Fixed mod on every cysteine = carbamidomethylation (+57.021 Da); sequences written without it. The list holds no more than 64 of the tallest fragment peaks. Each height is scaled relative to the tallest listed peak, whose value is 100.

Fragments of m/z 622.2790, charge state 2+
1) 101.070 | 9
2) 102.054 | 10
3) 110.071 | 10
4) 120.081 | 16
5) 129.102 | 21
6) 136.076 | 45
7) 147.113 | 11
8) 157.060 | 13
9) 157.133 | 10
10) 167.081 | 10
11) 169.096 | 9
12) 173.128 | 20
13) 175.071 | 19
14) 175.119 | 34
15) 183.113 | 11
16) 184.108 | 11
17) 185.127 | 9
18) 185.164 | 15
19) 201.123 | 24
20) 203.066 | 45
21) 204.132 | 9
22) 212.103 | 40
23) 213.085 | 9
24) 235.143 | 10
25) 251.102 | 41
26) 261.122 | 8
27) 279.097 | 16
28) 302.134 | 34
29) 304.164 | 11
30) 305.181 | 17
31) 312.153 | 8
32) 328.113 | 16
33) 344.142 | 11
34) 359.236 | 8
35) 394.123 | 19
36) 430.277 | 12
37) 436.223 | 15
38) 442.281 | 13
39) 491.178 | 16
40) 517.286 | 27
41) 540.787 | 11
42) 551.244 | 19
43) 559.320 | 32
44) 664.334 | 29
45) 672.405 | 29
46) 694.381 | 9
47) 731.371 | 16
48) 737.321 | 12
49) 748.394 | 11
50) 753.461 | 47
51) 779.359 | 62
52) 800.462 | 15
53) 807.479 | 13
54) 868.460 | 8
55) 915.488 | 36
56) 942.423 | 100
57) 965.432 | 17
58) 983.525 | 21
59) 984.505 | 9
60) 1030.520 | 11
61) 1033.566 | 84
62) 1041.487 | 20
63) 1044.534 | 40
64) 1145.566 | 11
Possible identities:
1. SDVYDLDMTGK (weak, 50%)
2. SDVYDIDMTGK (weak, 50%)
I/L variants: identical fragment masses.
Fragment annotation for the first candidate: 942.42 [y8], 779.36 [y7], 136.08 [immonium Y], 203.07 [b2], 302.13 [b3], 664.33 [y6], 129.10 [y1-H2O], 1041.49 [y9], 551.24 [y5], 175.07 [a2], 305.18 [y3], 436.22 [y4], 344.14 [internal DLD], 147.11 [y1], 204.13 [y2]
Probable second peptide in the scan: VTEDQIEAAIR (2+), giving 175.12 [y1], 201.12 [b2], 430.28 [y4], 559.32 [y5], 672.41 [y6], 800.46 [y7], 915.49 [y8], 1044.53 [y9]

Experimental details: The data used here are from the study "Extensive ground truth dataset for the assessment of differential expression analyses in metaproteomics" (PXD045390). Proteins were cut into peptides with trypsin. MS/MS on Orbitrap Exploris 480, fragmentation by HCD.